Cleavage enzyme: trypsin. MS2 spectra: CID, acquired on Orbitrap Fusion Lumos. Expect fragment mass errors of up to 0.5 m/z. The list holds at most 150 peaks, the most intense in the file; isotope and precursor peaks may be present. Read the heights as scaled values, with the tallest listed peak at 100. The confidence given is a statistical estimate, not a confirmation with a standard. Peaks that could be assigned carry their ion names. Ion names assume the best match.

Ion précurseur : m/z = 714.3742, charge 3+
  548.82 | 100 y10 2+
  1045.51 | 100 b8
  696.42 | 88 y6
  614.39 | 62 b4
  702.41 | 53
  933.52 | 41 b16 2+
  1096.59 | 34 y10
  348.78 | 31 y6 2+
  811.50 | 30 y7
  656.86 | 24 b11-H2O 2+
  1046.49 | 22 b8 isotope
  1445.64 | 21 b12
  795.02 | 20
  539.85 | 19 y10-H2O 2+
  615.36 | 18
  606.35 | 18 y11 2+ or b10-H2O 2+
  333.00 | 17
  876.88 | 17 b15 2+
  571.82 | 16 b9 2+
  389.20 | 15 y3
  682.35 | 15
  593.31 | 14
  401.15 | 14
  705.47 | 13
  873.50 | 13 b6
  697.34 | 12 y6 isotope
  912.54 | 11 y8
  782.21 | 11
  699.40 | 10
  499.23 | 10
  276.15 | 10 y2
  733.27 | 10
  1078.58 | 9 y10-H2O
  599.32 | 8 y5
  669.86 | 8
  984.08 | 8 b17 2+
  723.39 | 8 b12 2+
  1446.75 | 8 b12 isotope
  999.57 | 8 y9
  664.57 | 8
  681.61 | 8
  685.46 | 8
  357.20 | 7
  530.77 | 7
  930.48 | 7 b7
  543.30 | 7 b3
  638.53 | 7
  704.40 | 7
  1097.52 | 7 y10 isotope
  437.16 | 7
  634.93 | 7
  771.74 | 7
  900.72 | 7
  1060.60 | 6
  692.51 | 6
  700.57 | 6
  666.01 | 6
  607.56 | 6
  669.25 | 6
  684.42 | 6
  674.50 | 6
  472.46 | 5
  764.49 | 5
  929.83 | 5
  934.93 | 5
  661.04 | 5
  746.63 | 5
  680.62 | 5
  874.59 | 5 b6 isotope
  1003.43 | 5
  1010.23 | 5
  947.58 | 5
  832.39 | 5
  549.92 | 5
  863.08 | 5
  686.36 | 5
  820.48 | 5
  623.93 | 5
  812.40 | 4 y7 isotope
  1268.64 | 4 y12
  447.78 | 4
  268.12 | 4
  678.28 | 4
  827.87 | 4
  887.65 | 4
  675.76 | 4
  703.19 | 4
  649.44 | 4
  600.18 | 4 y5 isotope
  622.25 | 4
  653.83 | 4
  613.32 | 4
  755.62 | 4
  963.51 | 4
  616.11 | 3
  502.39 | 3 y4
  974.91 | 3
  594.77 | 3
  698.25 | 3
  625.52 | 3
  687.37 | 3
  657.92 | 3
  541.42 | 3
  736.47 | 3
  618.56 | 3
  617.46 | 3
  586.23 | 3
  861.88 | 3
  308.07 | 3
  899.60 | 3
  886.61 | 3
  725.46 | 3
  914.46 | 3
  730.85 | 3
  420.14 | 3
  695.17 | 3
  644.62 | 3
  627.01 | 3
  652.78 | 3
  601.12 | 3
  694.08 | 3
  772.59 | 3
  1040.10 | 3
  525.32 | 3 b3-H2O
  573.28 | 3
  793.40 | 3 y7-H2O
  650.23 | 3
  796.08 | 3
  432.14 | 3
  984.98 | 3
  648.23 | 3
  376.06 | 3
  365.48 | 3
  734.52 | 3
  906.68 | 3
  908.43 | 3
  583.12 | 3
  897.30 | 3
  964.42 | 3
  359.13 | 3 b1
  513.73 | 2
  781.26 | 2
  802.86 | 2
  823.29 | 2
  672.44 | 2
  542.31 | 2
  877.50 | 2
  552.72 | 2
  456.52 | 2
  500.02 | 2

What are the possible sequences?
(tmt)-ELAAVC(cam)GDPSTDPPLLTR
Certainty: 99%